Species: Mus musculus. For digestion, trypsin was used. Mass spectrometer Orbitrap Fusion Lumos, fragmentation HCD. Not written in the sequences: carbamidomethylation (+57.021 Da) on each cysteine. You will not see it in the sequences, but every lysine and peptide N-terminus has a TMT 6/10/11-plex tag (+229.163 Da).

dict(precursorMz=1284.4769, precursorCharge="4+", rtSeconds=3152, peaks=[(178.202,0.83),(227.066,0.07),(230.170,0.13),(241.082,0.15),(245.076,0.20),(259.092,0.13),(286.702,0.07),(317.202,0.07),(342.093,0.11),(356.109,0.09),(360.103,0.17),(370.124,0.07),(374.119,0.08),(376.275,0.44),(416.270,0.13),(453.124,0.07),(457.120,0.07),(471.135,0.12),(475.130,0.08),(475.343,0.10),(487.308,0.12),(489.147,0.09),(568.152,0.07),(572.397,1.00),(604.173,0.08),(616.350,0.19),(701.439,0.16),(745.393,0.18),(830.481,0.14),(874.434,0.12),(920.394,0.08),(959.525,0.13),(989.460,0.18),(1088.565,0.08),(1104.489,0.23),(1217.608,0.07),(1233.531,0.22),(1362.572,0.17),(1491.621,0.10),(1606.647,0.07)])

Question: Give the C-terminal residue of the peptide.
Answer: Lysine, written K.

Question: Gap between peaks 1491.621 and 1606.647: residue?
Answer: The step is 115.026; aspartate (D) has residue mass 115.027 and matches it.

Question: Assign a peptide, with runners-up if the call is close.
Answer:
* SVAEEEDDEEEDEDDEDEDDEEEDDEDDDEEEEEEEPVK | 0.99

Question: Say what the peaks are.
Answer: 227.066 internal ED-H2O, 230.170 cleaved tag, 241.082 internal EE-H2O, 245.076 internal ED, 259.092 internal EE, 286.702 y3(2+), 317.202 b1, 342.093 internal EDD-H2O, 356.109 internal EED-H2O, 360.103 internal EDD, 374.119 internal EED, 376.275 y1, 416.270 b2, 475.130 internal DEDD, 475.343 y2, 487.308 b3, 489.147 internal EEDD, 572.397 y3, 616.350 b4, 701.439 y4, 745.393 b5, 830.481 y5, 874.434 b6, 959.525 y6, 989.460 b7, 1088.565 y7, 1104.489 b8, 1217.608 y8, 1233.531 b9, 1362.572 b10, 1491.621 b11, 1606.647 b12

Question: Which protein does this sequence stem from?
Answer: Nucleolin (Ncl, P09405), residues 238 to 276.

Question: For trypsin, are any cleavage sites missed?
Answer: There are none.

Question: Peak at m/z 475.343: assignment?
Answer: The peak at m/z 475.343 is y2: the last 2 residues (VK), charge 1+.

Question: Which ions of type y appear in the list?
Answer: y1, y2, y3, y4, y5, y6, y7 and y8.